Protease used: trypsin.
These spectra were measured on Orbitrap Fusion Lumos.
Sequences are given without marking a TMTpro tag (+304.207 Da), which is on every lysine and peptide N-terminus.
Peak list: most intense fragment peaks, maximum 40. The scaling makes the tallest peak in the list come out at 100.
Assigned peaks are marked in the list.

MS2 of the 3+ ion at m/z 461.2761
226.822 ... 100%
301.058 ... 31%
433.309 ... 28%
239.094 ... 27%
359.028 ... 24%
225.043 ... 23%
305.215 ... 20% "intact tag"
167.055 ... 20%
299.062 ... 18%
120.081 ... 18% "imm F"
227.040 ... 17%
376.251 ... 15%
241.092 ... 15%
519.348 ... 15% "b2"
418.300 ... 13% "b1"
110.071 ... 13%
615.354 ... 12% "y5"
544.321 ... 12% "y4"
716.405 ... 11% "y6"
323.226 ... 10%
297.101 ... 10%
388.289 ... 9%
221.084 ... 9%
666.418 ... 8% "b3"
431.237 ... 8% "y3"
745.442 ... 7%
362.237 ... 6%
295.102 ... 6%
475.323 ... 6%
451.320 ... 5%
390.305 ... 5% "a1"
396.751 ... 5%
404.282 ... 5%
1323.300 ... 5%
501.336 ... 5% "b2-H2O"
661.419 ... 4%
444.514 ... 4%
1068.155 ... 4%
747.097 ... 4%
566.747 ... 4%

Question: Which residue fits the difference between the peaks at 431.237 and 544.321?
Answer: A gap of 113.084 fits leucine or isoleucine (L/I), residue mass 113.084.

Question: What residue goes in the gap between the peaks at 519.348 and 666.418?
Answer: The interval measures 147.070 and matches phenylalanine (F), residue mass 147.068.

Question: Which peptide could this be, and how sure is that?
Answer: LTFTALQQR
Assignment confidence: 99%
Competing matches: n/a